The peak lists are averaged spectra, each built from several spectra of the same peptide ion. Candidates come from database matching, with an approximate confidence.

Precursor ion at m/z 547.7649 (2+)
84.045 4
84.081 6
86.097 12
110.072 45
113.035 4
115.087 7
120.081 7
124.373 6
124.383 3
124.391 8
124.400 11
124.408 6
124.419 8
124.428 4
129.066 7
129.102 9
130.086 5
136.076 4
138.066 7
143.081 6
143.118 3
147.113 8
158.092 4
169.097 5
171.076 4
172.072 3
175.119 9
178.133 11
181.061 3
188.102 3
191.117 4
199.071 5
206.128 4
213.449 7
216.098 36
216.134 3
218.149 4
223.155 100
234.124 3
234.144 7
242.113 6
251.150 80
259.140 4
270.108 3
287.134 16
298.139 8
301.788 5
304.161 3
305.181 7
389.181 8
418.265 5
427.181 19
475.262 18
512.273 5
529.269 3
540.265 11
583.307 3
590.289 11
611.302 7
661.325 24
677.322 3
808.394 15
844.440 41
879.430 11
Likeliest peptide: TNAFADAQTR 99%
Molecular formula: C45H71N15O17; Calculated mass: 1093.5152 Da; Explained intensity: 24%; Backbone bonds with an ion: 6 of 9; From protein: Putative membrane protein IgaA homolog (yrfF, P45800); Residues: 34-43
Fragment assignments:
84.045 4 imm(Q-NH3)
84.081 6 n/a
86.097 12 n/a
110.072 45 n/a
113.035 4 n/a
115.087 7 n/a
120.081 7 imm(F)
124.373 6 n/a
124.383 3 n/a
124.391 8 n/a
124.400 11 n/a
124.408 6 n/a
124.419 8 n/a
124.428 4 n/a
129.066 7 n/a
129.102 9 n/a
130.086 5 n/a
136.076 4 n/a
138.066 7 n/a
143.081 6 n/a
143.118 3 n/a
147.113 8 n/a
158.092 4 y1-NH3
169.097 5 n/a
171.076 4 n/a
172.072 3 n/a
175.119 9 y1
178.133 11 n/a
181.061 3 n/a
188.102 3 a2
191.117 4 n/a
199.071 5 b2-NH3
206.128 4 n/a
213.449 7 n/a
216.098 36 b2
216.134 3 n/a
218.149 4 n/a
223.155 100 n/a
234.124 3 n/a
234.144 7 n/a
242.113 6 n/a
251.150 80 n/a
259.140 4 a3
270.108 3 b3-NH3
287.134 16 b3
298.139 8 n/a
301.788 5 n/a
304.161 3 n/a
305.181 7 n/a
389.181 8 n/a
418.265 5 n/a
427.181 19 n/a
475.262 18 y4
512.273 5 n/a
529.269 3 n/a
540.265 11 n/a
583.307 3 n/a
590.289 11 y5
611.302 7 n/a
661.325 24 y6
677.322 3 n/a
808.394 15 y7
844.440 41 n/a
879.430 11 y8

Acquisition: Organism: Escherichia coli. The method of fragmentation was HCD.